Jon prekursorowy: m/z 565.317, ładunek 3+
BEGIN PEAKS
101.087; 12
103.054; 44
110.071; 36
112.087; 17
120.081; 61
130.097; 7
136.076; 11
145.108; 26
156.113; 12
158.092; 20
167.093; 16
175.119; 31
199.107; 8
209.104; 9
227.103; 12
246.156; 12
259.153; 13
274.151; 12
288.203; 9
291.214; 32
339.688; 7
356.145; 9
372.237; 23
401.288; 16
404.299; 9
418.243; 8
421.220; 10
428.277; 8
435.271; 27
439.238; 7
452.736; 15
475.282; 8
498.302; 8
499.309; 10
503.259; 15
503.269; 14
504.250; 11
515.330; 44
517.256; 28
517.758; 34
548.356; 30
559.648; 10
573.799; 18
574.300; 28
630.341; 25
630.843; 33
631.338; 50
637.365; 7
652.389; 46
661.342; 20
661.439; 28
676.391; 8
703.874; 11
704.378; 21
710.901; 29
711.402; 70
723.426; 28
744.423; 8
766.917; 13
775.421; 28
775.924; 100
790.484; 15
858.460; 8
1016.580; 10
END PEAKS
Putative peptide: [iTRAQ4plex]-EFTRPEEIIFLR
Assignment confidence: 0.99
Alternative assignments: none
Calculated mass: 1692.9321 Da
Explained intensity: 43%
Cleavages seen: 10 of 11
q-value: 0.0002
Protein match: Fibulin-1 (FBLN1, P23142)
Organism: Homo sapiens
Neutral mass: 1692.929 Da
Assigned peaks: [(112.087, "imm R-NH3"), (120.081, "imm F"), (145.108, "intact tag"), (158.092, "y1-NH3"), (175.119, "y1"), (246.156, "a1"), (274.151, "b1"), (288.203, "y2"), (339.688, "b4++"), (356.145, "internal-PEE"), (418.243, "y3-NH3"), (421.220, "b2"), (435.271, "y3"), (452.736, "b6++"), (517.256, "b7++"), (517.758, "b7++ 13C"), (548.356, "y4"), (573.799, "b8++"), (630.341, "b9++"), (630.843, "b9++ 13C"), (637.365, "y10++"), (661.342, "b4-NH3"), (661.439, "y5"), (703.874, "b10++"), (710.901, "y11++"), (775.421, "b5"), (790.484, "y6"), (1016.580, "y8")]

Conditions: The sample under study is from Homo sapiens. Sample conditions: material: brain vessel tissue; groups in itraq mix: control and three intracranial aneurysm subgroups (pooled). The proteins were cleaved with trypsin. Instrument used: LTQ Orbitrap. Fragmentation used: HCD.